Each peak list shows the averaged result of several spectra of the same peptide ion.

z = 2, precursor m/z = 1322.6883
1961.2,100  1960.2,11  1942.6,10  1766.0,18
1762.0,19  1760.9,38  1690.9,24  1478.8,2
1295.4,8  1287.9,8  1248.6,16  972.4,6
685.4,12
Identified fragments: 1766.0 y18; 1760.9 b14; 1961.2 b16; 1690.9 y17-H2O; 1762.0 b14 M+1
Candidate: [iTRAQ8plex]-ADDC[Carbamidomethyl]IGPEVESLVASLPEGGVLL
Reliability: 0.60
Lower-ranked matches: other, 0.40

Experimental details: Species of origin: Arabidopsis thaliana. The technique used to fragment the peptides was CID. Fragment tolerance: 0.5 m/z.